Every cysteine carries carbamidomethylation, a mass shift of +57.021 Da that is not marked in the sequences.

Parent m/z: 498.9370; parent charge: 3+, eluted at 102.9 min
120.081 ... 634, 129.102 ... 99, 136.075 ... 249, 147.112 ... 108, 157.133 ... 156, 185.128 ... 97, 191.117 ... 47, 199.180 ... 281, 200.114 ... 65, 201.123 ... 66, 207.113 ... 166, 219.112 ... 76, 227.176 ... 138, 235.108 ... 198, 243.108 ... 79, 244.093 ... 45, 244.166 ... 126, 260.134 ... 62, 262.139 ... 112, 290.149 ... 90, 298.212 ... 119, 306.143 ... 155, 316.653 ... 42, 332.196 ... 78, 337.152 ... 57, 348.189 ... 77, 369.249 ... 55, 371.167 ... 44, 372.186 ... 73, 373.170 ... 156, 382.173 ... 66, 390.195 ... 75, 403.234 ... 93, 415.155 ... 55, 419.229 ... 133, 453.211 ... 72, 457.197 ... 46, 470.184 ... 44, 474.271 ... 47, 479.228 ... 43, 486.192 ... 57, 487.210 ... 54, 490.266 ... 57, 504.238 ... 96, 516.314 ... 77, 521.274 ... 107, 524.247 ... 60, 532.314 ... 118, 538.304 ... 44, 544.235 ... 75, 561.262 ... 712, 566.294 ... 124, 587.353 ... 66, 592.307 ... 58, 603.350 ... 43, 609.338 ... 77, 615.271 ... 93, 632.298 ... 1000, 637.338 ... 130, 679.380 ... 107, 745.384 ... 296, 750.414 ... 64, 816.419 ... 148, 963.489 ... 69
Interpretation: LLAYAFALAGNQDK - 99%
Modified residues: none; Molecular formula: C69H107N17O20; Theoretical neutral mass: 1493.7878 Da; Precursor mass error: +0.9 ppm; Matched intensity: 81%; Bond coverage: 11 of 13; Cleavage: one end was not made by the enzyme
Explained peaks: 147.112 = y(1), 262.139 = y(2), 390.195 = y(3), 504.238 = y(4), 561.262 = y(5), 632.298 = y(6), 316.653 = y(6)^2, 745.384 = y(7), 816.419 = y(8), 963.489 = y(9), 227.176 = b(2), 298.212 = b(3), 532.314 = b(5), 679.380 = b(6), 750.414 = b(7), 129.102 = y(1)-H2O, 372.186 = y(3)-H2O, 373.170 = y(3)-NH3, 487.210 = y(4)-NH3, 544.235 = y(5)-NH3, 615.271 = y(6)-NH3, 199.180 = a(2), 157.133 = int(LA-CO), 185.128 = int(LA), 191.117 = int(AF-CO), 207.113 = int(AY-CO), 219.112 = int(AF), 235.108 = int(AY), 243.108 = int(NQ), 244.093 = int(QD), 290.149 = int(AFA), 306.143 = int(AYA), 332.196 = int(FAL), 348.189 = int(LAY), 371.167 = int(AGNQ), 382.173 = int(YAF), 403.234 = int(AFAL), 415.155 = int(GNQD), 419.229 = int(LAYA), 453.211 = int(AYAF), 120.081 = Imm-F, 136.075 = Imm-Y

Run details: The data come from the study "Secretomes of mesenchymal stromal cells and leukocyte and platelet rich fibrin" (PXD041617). The sample was prepared from Homo sapiens. The study compares the secreted proteome of human bone marrow mesenchymal stromal cells with that of leukocyte- and platelet-rich fibrin, an established growth-factor therapy, in the context of wound healing and regeneration. Conditioned media from three donors per group were analysed by label-free quantitative proteomics, with an additional pooled sample per group. Sample details: material: L-PRF conditioned medium; extract: conditioned medium, 3 kDa ultrafiltration. Digest: trypsin. Data were collected with HCD fragmentation on LTQ Orbitrap Elite.